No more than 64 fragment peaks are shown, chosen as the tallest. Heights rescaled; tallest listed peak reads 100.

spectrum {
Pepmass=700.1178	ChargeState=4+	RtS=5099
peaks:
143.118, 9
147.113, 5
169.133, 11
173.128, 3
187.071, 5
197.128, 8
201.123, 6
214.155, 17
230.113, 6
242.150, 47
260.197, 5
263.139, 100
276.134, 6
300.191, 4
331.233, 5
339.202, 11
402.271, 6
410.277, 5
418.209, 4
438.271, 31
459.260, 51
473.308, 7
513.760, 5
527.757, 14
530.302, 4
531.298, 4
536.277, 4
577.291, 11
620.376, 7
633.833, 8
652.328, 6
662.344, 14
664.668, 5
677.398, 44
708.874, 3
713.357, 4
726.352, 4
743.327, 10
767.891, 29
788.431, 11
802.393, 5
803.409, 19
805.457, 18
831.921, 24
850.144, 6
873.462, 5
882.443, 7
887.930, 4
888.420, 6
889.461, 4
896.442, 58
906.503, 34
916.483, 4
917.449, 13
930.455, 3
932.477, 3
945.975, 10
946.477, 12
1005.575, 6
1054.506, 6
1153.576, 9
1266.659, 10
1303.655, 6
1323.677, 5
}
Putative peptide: DNERVVGFHVLGPNAGEVTQGFAAALK with an M+1 precursor
P(correct): 0.90
Not ruled out: nothing close
Mods: none
Explained intensity: 54%
Backbone bonds with an ion: 19 of 26
Protein match: Thioredoxin reductase 1, cytoplasmic (TXNRD1, Q16881)
Position in protein: 581-607
Organism: Homo sapiens
Measured neutral mass: 2796.442 Da (M+1 peak)
Ions assigned: 147.11: y(1); 260.20: y(2); 331.23: y(3); 402.27: y(4); 473.31: y(5); 620.38: y(6); 677.40: y(7); 339.20: y(7)^2+; 805.46: y(8); 906.50: y(9); 1005.58: y(10); 713.36: b(6); 917.45: b(8); 1054.51: b(9); 527.76: b(9)^2+; 1153.58: b(10); 577.29: b(10)^2+; 1266.66: b(11); 633.83: b(11)^2+; 1323.68: b(12); 662.34: b(12)^2+; 767.89: b(14)^2+; 803.41: b(15)^2+; 831.92: b(16)^2+; 896.44: b(17)^2+; 945.98: b(18)^2+; 664.67: b(19)^3+; 788.43: y(8)-NH3; 887.93: b(17)-NH3^2+; 173.13: internal VT-CO; 187.07: internal GE; 201.12: internal VT; 230.11: internal TQ; 276.13: internal GFA; 946.48: b(18)^2+ M+1

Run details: Organism(s): Homo sapiens. Recorded for this sample: strain: NB4; material: cells; medium: RPMI-1640; method: label-free nanoLC-MS/MS, Q Exactive, Top10 HCD. Digestion of the proteins employed trypsin. Fragmentation was carried out by HCD.